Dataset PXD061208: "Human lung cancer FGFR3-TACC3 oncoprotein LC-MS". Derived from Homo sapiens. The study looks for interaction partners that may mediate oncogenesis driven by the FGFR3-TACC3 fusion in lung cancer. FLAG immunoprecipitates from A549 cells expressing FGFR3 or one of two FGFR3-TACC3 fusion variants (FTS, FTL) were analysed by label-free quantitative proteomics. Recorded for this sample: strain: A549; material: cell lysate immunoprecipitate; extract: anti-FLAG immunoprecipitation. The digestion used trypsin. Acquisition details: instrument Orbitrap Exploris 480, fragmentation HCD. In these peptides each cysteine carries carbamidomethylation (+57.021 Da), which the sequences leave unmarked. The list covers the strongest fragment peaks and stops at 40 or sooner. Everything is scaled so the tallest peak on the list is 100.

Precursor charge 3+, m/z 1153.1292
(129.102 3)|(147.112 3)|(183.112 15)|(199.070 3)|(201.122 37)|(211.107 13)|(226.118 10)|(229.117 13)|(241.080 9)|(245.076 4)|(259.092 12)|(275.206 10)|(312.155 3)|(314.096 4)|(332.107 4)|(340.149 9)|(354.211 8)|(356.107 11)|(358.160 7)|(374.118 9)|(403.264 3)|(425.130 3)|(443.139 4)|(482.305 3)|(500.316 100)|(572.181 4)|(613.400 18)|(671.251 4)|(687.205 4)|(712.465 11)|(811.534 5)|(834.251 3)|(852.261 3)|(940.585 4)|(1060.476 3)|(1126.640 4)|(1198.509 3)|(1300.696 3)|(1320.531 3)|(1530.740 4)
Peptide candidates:
* EVEEDSEDEEM(ox)SEDEEDDSSGEEVVIPQKK - near certain, 99%
Mods: oxidation on M11
Molecular formula: C137H213N33O69S
Precursor error: -6.8 ppm
Intensity explained: 88%
Bonds covered: 15 of 29
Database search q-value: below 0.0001
Protein: Nucleolin (NCL, P19338)
Position in protein: 23-52
Taxon: Homo sapiens
Neutral mass: 3456.366 Da
Stretches of unproven order: E1-V2, E4-E9, E10-M11, S12-E16, G21-E22
Fragment annotation:
(129.102 3) (y1-H2O)|(147.112 3) (y1)|(183.112 15) (n/a)|(199.070 3) (n/a)|(201.122 37) (a2)|(211.107 13) (b2-H2O)|(226.118 10) (internal PQ)|(229.117 13) (b2)|(241.080 9) (internal EE-H2O)|(245.076 4) (internal ED)|(259.092 12) (internal EE)|(275.206 10) (y2)|(312.155 3) (n/a)|(314.096 4) (internal EDS-H2O)|(332.107 4) (internal EDS)|(340.149 9) (b3-H2O)|(354.211 8) (internal PQK)|(356.107 11) (internal EED-H2O)|(358.160 7) (b3)|(374.118 9) (internal EED)|(403.264 3) (y3)|(425.130 3) (n/a)|(443.139 4) (n/a)|(482.305 3) (y4-H2O)|(500.316 100) (y4)|(572.181 4) (n/a)|(613.400 18) (y5)|(671.251 4) (b6-H2O)|(687.205 4) (n/a)|(712.465 11) (y6)|(811.534 5) (y7)|(834.251 3) (n/a)|(852.261 3) (n/a)|(940.585 4) (y8)|(1060.476 3) (y19 2+)|(1126.640 4) (y10)|(1198.509 3) (y21 2+)|(1300.696 3) (y12)|(1320.531 3) (n/a)|(1530.740 4) (y14)